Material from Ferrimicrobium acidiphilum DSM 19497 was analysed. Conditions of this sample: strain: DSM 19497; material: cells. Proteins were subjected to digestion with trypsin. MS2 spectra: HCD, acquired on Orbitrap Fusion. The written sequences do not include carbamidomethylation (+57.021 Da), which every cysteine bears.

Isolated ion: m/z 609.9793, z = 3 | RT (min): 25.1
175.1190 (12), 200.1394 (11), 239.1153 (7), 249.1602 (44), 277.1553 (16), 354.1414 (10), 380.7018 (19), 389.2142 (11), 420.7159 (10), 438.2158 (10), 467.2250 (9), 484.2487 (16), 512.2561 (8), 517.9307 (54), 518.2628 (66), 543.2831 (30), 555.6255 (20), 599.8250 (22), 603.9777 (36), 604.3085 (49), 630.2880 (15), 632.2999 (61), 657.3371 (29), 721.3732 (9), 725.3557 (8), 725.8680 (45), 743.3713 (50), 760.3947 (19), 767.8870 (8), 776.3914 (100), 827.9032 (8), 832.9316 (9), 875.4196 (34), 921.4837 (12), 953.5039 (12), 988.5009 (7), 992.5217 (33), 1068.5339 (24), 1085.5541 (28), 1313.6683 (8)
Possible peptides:
* YLTHDLPIDKNEVDR (high)
Chemical formula: C80H126N22O27; Monoisotopic mass: 1826.9163 Da; Intensity explained: 91%; Backbone bonds with an ion: 12 of 14; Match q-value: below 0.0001; Organism: Ferrimicrobium acidiphilum; Observed mass: 1826.916 Da
Annotation: 776.3914: y13²⁺, 518.2628: y13³⁺ isotope, 632.2999: y5, 517.9307: y13³⁺, 743.3713: b6, 604.3085: precursor-NH3³⁺, 725.8680: y12²⁺, 249.1602: a2, 603.9777: precursor-H2O³⁺, 875.4196: y7, 543.2831: y9²⁺, 657.3371: y11²⁺, 1085.5541: y9, 1068.5339: b9, 599.8250: y10²⁺, 555.6255: y14³⁺, 760.3947: y6, 380.7018: y6²⁺, 484.2487: y12³⁺, 277.1553: b2, 630.2880: b5, 953.5039: b8, 175.1190: y1, 389.2142: y3, 354.1414: int. THD, 438.2158: y7²⁺, 420.7159: b7²⁺, 467.2250: int. LTHD, 832.9316: y14²⁺, 725.3557: b6-H2O, 1313.6683: y11, 239.1153: int. TH, 988.5009: y8